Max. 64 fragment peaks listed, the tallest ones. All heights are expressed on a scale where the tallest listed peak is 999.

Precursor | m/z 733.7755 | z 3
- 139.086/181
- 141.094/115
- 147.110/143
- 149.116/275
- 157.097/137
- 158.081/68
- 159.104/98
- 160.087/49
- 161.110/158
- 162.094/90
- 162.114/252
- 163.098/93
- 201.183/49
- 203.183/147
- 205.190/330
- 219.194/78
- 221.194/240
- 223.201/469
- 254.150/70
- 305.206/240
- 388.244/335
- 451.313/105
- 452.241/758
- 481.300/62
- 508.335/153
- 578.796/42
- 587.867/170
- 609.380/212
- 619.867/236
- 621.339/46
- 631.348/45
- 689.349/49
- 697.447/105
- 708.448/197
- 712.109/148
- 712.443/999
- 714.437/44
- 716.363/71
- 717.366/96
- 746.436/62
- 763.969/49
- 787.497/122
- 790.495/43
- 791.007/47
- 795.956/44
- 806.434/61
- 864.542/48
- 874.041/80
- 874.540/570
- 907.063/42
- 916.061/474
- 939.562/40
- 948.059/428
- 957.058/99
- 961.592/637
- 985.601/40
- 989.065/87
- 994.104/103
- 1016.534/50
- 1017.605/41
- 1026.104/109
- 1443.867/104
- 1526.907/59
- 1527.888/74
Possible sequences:
* (+304.21)-M(+15.99)PASVK(+304.21)PGVVTGK(+304.21) - 0.99
Mods: an iTRAQ 8-plex tag on the N-terminus, oxidation on M1, an iTRAQ 8-plex tag on K6 and an iTRAQ 8-plex tag on K13 | Monoisotopic mass: 2198.3225 Da | Error: -8.1 ppm | Backbone bonds with an ion: 9 of 12 | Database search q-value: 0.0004 | Precursor neutral mass: 2198.305 Da
Fragment ions:
712.443: parent-CH4SO(3+)
452.241: b(1)
961.592: y(7)
874.540: y(12)(2+)
619.867: b(6)(2+)
609.380: y(3)
708.448: y(4)
508.335: y(2)
451.313: y(1)
697.447: y(8)(2+)
254.150: PGV internal
746.436: b(9)(2+)
481.300: y(7)(2+)
806.434: b(5)
689.349: b(4)-H2O
864.542: y(6)
790.495: y(10)(2+)

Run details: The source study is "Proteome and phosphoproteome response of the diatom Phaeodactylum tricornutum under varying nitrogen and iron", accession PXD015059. The sample derives from Phaeodactylum tricornutum. The protease used was trypsin. Acquisition instrument: LTQ Orbitrap Velos.